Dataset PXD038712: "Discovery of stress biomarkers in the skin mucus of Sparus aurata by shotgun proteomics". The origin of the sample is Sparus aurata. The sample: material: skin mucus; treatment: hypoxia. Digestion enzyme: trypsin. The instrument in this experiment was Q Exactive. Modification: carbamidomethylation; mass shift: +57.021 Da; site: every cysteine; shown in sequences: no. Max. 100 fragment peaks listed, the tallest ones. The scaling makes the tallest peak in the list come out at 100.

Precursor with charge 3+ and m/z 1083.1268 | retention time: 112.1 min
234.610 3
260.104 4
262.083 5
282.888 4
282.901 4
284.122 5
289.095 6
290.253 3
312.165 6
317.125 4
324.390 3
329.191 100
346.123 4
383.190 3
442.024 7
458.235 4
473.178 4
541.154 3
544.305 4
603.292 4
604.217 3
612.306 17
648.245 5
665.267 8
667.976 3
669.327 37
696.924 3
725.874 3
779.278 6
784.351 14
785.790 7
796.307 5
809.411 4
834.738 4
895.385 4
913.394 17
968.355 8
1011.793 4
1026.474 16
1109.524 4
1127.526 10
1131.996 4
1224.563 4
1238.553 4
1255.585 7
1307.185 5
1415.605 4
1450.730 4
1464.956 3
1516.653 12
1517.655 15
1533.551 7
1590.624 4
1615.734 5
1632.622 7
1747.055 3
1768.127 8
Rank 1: VCGYNAMGDGYETDVVTCQTLEDGPGEPGR, probability 0.99
Modifications: only the fixed ones; Mass error: +1.4 ppm; Bonds covered: 18 of 29; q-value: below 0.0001; Observed mass: 3246.359 Da; Order not shown by the fragments: V1-C2, Y4-A6, G8-D9, G10-D14, P25-G26, P28-R30
Assigned peaks: 329.19 is y3; 669.33 is y7; 913.39 is y9; 612.31 is y6; 1026.47 is y10; 1517.66 is y14 isotope; 784.35 is y8; 1516.65 is y14; 1127.53 is y11; 665.27 is b6; 968.36 is b9; 1255.59 is y12; 1632.62 is b15; 1533.55 is b14; 312.17 is y3-NH3; 289.10 is internal CQ; 779.28 is b7-NH3; 1615.73 is y15; 284.12 is internal PGE; 796.31 is b7; 262.08 is internal TC; 648.25 is b6-NH3; 260.10 is b2; 1415.61 is y13; 1109.52 is y11-H2O; 458.24 is y4; 1132.00 is y21-NH3++; 1238.55 is y12-NH3; 895.39 is y9-H2O; 346.12 is internal ETD; 317.13 is b3